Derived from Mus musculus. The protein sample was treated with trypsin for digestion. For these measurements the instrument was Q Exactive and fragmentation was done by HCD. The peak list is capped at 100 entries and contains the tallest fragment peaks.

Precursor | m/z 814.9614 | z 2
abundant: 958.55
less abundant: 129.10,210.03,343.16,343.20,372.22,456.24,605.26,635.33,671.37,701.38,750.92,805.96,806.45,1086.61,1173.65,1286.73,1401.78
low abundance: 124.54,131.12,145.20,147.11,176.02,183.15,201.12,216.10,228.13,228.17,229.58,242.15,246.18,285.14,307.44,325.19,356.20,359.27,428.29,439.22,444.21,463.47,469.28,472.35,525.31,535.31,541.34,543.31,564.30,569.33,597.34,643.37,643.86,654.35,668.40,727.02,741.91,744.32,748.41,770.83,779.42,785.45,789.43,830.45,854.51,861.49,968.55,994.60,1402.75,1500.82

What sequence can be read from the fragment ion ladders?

A neutral mass of 1627.908 Da follows from the precursor at m/z 814.9614 with charge 2+.

Here is the y series, read from the C-terminus and starting from water plus a proton (19.018):
y1 147.11: +128.09 = K
y ion 564.30: +417.19 = an open gap
y ion 635.33: +71.03 = A
y ion 748.41: +113.08 = L/I
y ion 861.49: +113.08 = L/I
y ion 958.55: +97.06 = P
y ion 1086.61: +128.06 = Q
y ion 1173.65: +87.04 = S
y ion 1286.73: +113.08 = L/I
y ion 1500.82: +214.09 = a gap, perhaps D + V
What is left from the last y ion to MH+: 128.10 = K

b ions in order from the N-terminus, measured from a proton (1.007):
b2 228.17: +227.16 = a gap, perhaps K + V
b3 343.20: +115.03 = D
b5 543.31: +200.11 = a gap, perhaps L/I + S, or T + V
b6 671.37: +128.06 = Q
b ion 994.60: +323.23 = an open gap

b 228.17 plus y 1500.82 differs from the neutral mass plus two protons by 99.07 = V

Result: KVDLSQPLLA<gap 417.19>K, incomplete where a mass is shown. L = Leu or Ile.

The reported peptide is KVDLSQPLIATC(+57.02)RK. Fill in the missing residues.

TC(+57.02)R weighs 417.179, for the gap of 417.19.
Its calculated mass is 1627.908 Da, and the precursor gives 1627.908.

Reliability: 0.99
Annotated peaks: y1 147.11, y4 564.30, y5 635.33, y6 748.41, y7 861.49, y8 958.55, y9 1086.61, y10 1173.65, y11 1286.73, y11(2+) 643.86, y12(2+) 701.38, y13 1500.82, y13(2+) 750.92, b2 228.17, b3 343.20, b5 543.31, b6 671.37, b9 994.60, b13(2+) 741.91, y1-18 129.10, b3-18 325.19, b5-18 525.31, b6-17 654.35, precursor-18(2+) 805.96, precursor-17(2+) 806.45, int. LS 201.12, int. SQ 216.10, int. DLSQ 444.21